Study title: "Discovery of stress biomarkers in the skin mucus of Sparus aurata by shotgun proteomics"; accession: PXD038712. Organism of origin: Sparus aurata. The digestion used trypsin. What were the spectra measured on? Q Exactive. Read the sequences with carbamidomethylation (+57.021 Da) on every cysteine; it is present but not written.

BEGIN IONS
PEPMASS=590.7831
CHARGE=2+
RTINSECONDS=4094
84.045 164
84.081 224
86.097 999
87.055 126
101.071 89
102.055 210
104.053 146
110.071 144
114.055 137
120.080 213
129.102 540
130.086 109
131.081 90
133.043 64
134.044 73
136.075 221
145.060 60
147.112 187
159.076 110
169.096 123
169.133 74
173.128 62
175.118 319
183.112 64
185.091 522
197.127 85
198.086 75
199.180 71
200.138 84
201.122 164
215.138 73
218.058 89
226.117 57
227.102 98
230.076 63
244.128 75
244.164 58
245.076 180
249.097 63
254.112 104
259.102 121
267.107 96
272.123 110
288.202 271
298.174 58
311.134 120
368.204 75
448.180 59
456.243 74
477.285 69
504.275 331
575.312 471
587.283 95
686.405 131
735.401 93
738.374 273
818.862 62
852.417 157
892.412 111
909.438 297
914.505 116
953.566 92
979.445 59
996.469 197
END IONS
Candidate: [Acetyl]-AASGNYASELR [high, 99%]
Calculated monoisotopic mass: 1179.5520 Da
Bonds covered: 9 of 10
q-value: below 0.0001
Source protein: Uncharacterized LOC115582431 (LOC115582431, A0A671USS1)
Position in protein: 2-12
Order not fixed by the main ion series: S8-E9
Annotation: 84.045 immonium E-H2O, 86.097 immonium L/I, 87.055 immonium N, 102.055 immonium E, 114.055 b1, 131.081 int(AS-CO), 136.075 immonium Y, 145.060 int(SG), 159.076 int(AS), 175.118 y1, 185.091 b2, 244.128 a3, 254.112 b3-H2O, 259.102 int(SGN), 272.123 b3, 288.202 y2, 311.134 b4-H2O, 504.275 y4, 575.312 y5, 738.374 y6, 852.417 y7, 892.412 y8-NH3, 909.438 y8, 979.445 y9-NH3, 996.469 y9